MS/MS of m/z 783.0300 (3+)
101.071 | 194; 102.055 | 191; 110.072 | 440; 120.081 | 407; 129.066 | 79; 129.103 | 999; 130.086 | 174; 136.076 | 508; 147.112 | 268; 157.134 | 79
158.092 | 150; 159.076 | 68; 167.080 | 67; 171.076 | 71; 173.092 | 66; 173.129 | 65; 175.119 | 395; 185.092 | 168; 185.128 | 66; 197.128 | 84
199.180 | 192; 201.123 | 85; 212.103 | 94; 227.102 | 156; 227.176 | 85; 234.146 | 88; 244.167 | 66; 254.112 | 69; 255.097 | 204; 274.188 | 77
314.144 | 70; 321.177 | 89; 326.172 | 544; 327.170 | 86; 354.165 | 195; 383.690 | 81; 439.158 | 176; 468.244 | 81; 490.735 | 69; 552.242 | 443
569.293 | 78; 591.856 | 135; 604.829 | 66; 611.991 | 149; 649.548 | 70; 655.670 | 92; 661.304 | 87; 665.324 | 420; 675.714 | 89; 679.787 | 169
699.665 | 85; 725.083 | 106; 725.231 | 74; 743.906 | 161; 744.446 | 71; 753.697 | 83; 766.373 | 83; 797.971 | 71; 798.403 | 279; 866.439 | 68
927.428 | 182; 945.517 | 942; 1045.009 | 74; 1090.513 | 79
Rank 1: HGDEIITSTTSNYETQTFSSK isolated at M+1 (highly likely, 90%)
PTMs: none
Formula: C99H152N26O40
Explained intensity: 45%
Organism: Homo sapiens
Matched peaks: 147.11 is y1 | 234.15 is y2 | 321.18 is y3 | 468.24 is y4 | 569.29 is y5 | 798.40 is y7 | 1090.51 is y9 | 439.16 is b4 | 552.24 is b5 | 665.32 is b6 | 766.37 is b7 | 383.69 is b7++ | 129.10 is y1-H2O | 130.09 is y1-NH3 | 101.07 is imm Q | 102.06 is imm E | 110.07 is imm H | 120.08 is imm F | 136.08 is imm Y

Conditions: The sample originates from Homo sapiens. Nuclear protein extracts of untreated PBMCs, split into four fractions, digested and analysed by LC-MS/MS on a Q Exactive high-resolution mass spectrometer. The sample: material: peripheral blood mononuclear cells; treatment: untreated control; extract: nuclear proteins; method: Q Exactive LC-MS/MS. Proteolytic enzyme: trypsin. The fragments were produced by HCD.